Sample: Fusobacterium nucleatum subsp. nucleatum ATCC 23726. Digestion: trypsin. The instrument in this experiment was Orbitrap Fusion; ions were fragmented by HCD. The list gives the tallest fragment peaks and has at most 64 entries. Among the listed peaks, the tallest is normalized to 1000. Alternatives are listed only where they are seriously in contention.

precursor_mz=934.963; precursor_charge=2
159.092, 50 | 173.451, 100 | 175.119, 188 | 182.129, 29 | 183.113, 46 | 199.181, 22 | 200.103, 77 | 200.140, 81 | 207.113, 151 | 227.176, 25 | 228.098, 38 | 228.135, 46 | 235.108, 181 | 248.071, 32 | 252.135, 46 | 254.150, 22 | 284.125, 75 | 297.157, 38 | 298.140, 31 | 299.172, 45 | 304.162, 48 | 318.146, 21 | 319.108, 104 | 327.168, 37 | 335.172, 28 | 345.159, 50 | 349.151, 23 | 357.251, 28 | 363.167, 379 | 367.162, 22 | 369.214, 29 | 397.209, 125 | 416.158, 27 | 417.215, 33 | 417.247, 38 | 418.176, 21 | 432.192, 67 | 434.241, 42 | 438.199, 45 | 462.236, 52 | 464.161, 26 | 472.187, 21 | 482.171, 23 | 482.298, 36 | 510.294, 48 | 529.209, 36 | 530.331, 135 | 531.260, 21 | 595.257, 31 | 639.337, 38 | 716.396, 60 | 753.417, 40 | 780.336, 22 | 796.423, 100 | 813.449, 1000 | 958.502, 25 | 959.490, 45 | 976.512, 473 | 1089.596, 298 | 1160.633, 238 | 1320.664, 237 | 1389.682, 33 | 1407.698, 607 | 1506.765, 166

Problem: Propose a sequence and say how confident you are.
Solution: YAQVSC[Carbamidomethyl]ALYPGELIER, probability 99%

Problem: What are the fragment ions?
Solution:
| m/z | ion |
|---|---|
| 175.119 | y1 |
| 199.181 | internal-LI-CO |
| 200.103 | internal-AQ |
| 200.140 | internal-QV-CO |
| 207.113 | a2 |
| 227.176 | internal-LI |
| 228.135 | internal-QV |
| 235.108 | b2 |
| 248.071 | internal-SC[Carbamidomethyl] |
| 284.125 | internal-PGE |
| 299.172 | internal-AQV |
| 304.162 | y2 |
| 318.146 | internal-YPG |
| 319.108 | internal-SC[Carbamidomethyl]A |
| 335.172 | a3 |
| 345.159 | b3-H2O |
| 363.167 | b3 |
| 397.209 | internal-PGEL |
| 417.247 | y3 |
| 418.176 | internal-VSC[Carbamidomethyl]A |
| 432.192 | internal-SC[Carbamidomethyl]AL |
| 434.241 | a4 |
| 462.236 | b4 |
| 510.294 | internal-PGELI |
| 530.331 | y4 |
| 531.260 | b5-H2O |
| 639.337 | internal-PGELIE |
| 716.396 | y6 |
| 780.336 | b7 |
| 796.423 | y7-NH3 |
| 813.449 | y7 |
| 958.502 | y8-H2O |
| 959.490 | y8-NH3 |
| 976.512 | y8 |
| 1089.596 | y9 |
| 1160.633 | y10 |
| 1320.664 | y11 |
| 1389.682 | y12-H2O |
| 1407.698 | y12 |
| 1506.765 | y13 |

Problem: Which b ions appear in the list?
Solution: b2, b3, b4 and b7.